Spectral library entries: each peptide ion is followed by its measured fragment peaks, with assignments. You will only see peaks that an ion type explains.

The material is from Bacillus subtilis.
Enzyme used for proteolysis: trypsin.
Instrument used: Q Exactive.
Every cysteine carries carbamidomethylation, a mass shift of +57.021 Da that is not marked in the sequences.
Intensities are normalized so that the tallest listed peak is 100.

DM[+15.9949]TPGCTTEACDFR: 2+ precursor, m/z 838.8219
263.068	76	b2
300.117	17	b3-CH4SO
315.111	14	internal PGC
322.184	53	y2
364.114	32	b3
597.242	14	y4
657.267	73	y11²⁺
668.274	20	y5
698.779	26	y12-H2O²⁺
707.797	29	y12²⁺
761.270	14	b7-H2O
898.359	22	y7
999.417	28	y8
1159.457	17	y9
1216.462	25	y10
1313.507	100	y11
Certainty: almost certain

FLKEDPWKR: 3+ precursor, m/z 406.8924
102.055	2	imm E
112.087	1	imm R-NH3
120.081	100	imm F
159.090	7	imm W
175.118	19	y1
186.123	2	b3-H2O²⁺
233.163	33	a2
240.134	4	internal KE-H2O
242.183	4	internal LK
256.145	3	internal PW-CO
258.143	1	internal KE
261.159	5	b2
284.139	5	internal PW
293.677	55	y4²⁺
303.211	15	y2
351.186	1	y5²⁺
355.159	2	internal KED-H2O
373.167	16	internal KED
471.247	6	y7-NH3²⁺
479.754	31	y7²⁺
489.294	25	y3
518.293	2	b4
536.297	10	y8²⁺
586.343	36	y4
633.327	12	b5
701.374	9	y5
830.403	17	y6
Certainty: almost certain

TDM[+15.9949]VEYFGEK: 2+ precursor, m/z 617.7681
120.081	27	imm F
129.102	100	y1-H2O
130.086	23	y1-NH3
136.075	24	imm Y
147.113	42	y1
189.087	30	a2
199.069	8	b2-H2O
217.081	32	b2
219.113	7	internal M[+15.9949]V-CO
247.109	9	internal M[+15.9949]V
263.068	20	internal DM[+15.9949]
300.116	10	b3-CH4SO
333.173	38	y3
364.113	41	b3
480.241	33	y4
585.765	21	parent-CH4SO²⁺
643.301	41	y5
754.343	7	y6-H2O
772.349	78	y6
871.429	66	y7
954.442	19	y8-CH4SO
1018.436	30	y8
Certainty: almost certain

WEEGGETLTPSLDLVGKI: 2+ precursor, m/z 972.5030
159.091	50	imm W
244.090	6	internal EGG
260.194	12	y2
288.134	26	a2
316.126	49	b2
317.216	51	y3
373.134	12	internal EEGG
413.201	20	internal PSLD
416.286	17	y4
445.172	19	b3
502.181	6	b4
526.287	13	internal PSLDL
529.369	20	y5
625.349	20	internal PSLDLV
644.385	13	y6
688.259	12	b6
771.288	5	b7-H2O
789.295	6	b7
897.952	10	b17-H2O²⁺
941.574	100	y9
985.411	14	b9-H2O
1042.608	64	y10
1155.685	21	y11
1256.744	32	y12
1442.788	7	y14
Certainty: almost certain

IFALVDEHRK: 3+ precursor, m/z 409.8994
110.072	4	imm H
120.081	100	imm F
129.102	29	y1-H2O
130.086	4	y1-NH3
147.111	9	y1
157.133	42	internal AL-CO
185.127	34	internal AL
185.163	12	internal LV-CO
191.118	19	internal FA-CO
213.158	3	internal LV
219.111	35	internal FA
233.163	59	a2
261.159	14	b2
276.156	7	y4-H2O²⁺
332.197	20	b3
342.676	13	y5²⁺
383.199	3	y6-H2O²⁺
392.205	39	y6²⁺
440.273	15	y3
448.749	37	y7²⁺
484.271	56	y8²⁺
548.801	4	y9-H2O²⁺
557.803	26	y9²⁺
569.310	27	y4
666.327	3	y5-H2O
684.339	66	y5
783.401	61	y6
896.505	15	y7
Certainty: almost certain

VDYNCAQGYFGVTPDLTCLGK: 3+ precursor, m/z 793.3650
101.071	5	imm Q
120.081	76	imm F
129.102	13	y1-H2O
130.086	4	y1-NH3
136.075	68	imm Y
147.113	9	y1
157.096	4	internal GV
201.123	10	internal VT
204.133	12	y2
213.085	14	internal PD
215.102	4	b2
258.144	11	internal GVT
452.231	65	y8²⁺
474.172	4	internal NCAQ
477.253	12	y4
502.758	15	y9²⁺
578.293	14	y5
587.247	6	internal PDLTC
652.245	5	b5
691.372	22	y6
806.396	15	y7
851.329	5	b7
891.327	6	b8-NH3
903.443	100	y8
908.353	10	b8
1004.499	39	y9
1071.410	14	b9
1143.554	6	y11-NH3
1160.585	25	y11
1258.477	4	b11-NH3
1275.502	12	b11
1307.641	11	y12
Certainty: almost certain